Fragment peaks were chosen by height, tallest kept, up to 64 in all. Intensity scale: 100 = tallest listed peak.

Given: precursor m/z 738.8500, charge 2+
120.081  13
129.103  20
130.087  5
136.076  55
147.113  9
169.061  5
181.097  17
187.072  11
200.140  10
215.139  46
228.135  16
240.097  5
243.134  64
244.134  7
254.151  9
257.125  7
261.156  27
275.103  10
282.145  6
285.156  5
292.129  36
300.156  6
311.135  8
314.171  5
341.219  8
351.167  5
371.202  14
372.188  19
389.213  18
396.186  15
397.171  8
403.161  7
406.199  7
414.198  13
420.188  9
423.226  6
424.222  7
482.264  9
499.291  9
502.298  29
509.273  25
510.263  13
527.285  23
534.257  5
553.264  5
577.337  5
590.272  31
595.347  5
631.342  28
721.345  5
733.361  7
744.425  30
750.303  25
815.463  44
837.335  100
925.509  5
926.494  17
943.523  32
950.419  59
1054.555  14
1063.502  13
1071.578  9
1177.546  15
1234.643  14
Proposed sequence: EGINLISC[+57.0215]PTC[+57.0215]GR (prob. 99%)
PTMs: carbamidomethylation on C8 and carbamidomethylation on C11 | Theoretical neutral mass: 1475.6861 Da | Mass error: -0.4 ppm | Intensity explained: 34% | Protein match: 4-hydroxy-3-methylbut-2-en-1-yl diphosphate synthase (flavodoxin) (ispG, A0A7K1P1T5) | Taxon: Helicobacter pylori | Precursor neutral mass: 1475.685 Da | Order taken from the database: E1-G2, P9-R13
Matched peaks: 837.335 (y7); 950.419 (y8); 590.272 (y5); 509.273 (b5-H2O); 750.303 (y6); 527.285 (b5); 1177.546 (y10); 396.186 (b4-H2O); 414.198 (b4); 1063.502 (y9); 187.072 (b2); 499.291 (a5); 397.171 (b4-NH3); 341.219 (internal INL); 300.156 (b3); 282.145 (b3-H2O); 285.156 (internal GIN); 169.061 (b2-H2O)
Likely interfering peptide: LEYQQALEIQNK/2 at m/z 738.89, with 147.113 (y1); 243.134 (b2); 261.156 (y2); 389.213 (y3); 406.199 (b3); 502.298 (y4); 534.257 (b4); 631.342 (y5); 744.425 (y6); 815.463 (y7); 943.523 (y8); 1071.578 (y9); 1234.643 (y10)

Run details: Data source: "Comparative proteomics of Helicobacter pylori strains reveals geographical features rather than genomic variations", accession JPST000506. For digestion, trypsin was used.